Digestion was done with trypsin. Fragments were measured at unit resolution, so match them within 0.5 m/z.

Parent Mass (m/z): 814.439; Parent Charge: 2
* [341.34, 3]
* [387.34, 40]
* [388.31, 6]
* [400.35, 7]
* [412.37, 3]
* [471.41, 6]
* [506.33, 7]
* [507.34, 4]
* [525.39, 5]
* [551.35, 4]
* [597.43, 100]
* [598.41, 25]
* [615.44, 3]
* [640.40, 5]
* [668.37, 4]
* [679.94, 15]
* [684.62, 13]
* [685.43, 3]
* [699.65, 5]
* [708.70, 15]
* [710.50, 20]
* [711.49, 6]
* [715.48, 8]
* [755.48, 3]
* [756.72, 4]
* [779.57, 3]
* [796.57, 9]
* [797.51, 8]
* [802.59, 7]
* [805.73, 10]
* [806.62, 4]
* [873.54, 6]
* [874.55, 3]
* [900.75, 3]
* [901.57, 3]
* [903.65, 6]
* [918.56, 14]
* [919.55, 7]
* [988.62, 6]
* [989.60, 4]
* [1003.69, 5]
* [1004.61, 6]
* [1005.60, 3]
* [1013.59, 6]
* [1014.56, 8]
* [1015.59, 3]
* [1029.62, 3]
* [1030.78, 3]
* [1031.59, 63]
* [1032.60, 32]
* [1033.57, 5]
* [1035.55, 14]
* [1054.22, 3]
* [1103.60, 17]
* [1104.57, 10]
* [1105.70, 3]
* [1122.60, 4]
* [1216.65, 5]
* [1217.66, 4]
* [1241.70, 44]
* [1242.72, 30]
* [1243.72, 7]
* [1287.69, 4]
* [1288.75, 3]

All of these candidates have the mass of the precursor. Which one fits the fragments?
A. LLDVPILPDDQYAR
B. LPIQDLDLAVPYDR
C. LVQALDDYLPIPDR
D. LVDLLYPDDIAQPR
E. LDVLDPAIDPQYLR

Choice C (LVQALDDYLPIPDR). b and y ions that find a matching peak: 0 for A, 1 for B, 17 for C, 4 for D and 0 for E.

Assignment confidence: firm, 99%
Peak annotations: [(387.34, "y3"), (597.43, "y5"), (710.50, "y6"), (873.54, "y7"), (988.62, "y8"), (1103.60, "y9"), (1216.65, "y10"), (1287.69, "y11"), (708.70, "y12++"), (341.34, "b3"), (412.37, "b4"), (525.39, "b5"), (640.40, "b6"), (755.48, "b7"), (918.56, "b8"), (1031.59, "b9"), (1241.70, "b11"), (1013.59, "b9-H2O"), (1014.56, "b9-NH3"), (805.73, "parent-H2O++"), (388.31, "y3 iso1"), (598.41, "y5 iso1"), (711.49, "y6 iso1"), (874.55, "y7 iso1"), (919.55, "b8 iso1"), (989.60, "y8 iso1"), (1015.59, "b9-NH3 iso1"), (1032.60, "b9 iso1"), (1104.57, "y9 iso1"), (1217.66, "y10 iso1"), (1242.72, "b11 iso1"), (1288.75, "y11 iso1")]